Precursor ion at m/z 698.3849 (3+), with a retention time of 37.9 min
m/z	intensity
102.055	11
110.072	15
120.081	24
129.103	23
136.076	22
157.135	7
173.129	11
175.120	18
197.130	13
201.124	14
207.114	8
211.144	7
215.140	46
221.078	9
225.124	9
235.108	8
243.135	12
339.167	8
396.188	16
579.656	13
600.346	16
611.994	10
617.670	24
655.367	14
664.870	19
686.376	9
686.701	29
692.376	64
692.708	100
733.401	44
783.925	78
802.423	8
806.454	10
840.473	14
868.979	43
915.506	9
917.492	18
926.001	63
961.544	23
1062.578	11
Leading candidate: ELNGLTHEAETLLNNIRR [good, 90%]
Modified residues: none | Molecular formula: C88H149N29O30 | Monoisotopic mass: 2092.1025 Da | Share of listed intensity explained: 72% | Cleavages seen: 8 of 17 | Protein: Chemotaxis protein CheA (cheA-3, Q72AC5) | Residues: 299-316 | Neutral mass: 2092.133 Da | Order not fixed by the main ion series: E1-L2, A9-R17
Interpreted peaks: 692.708 [p-NH3^3+], 783.925 [y13^2+], 692.376 [p-H2O^3+], 926.001 [y16^2+], 215.140 [a2], 733.401 [y12^2+], 868.979 [y15^2+], 617.670 [y16^3+], 664.870 [y11^2+], 917.492 [y16-NH3^2+], 175.120 [y1], 600.346 [y10^2+], 396.188 [b4-H2O], 110.072 [H immonium], 655.367 [y5-NH3], 840.473 [y14^2+], 579.656 [y15^3+], 243.135 [b2], 102.055 [a1], 225.124 [b2-H2O], 339.167 [b3-H2O]

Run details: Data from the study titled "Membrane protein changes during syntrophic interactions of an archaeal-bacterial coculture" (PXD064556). Species listed for the study: Nitratidesulfovibrio vulgaris str. Hildenborough and Methanococcus maripaludis S2. Experimental condition: material: whole cells; medium: CCMA medium, anaerobic, 37 °C; time: stationary phase. Digest: trypsin. Mass spectrometer Orbitrap Exploris 480, fragmentation HCD.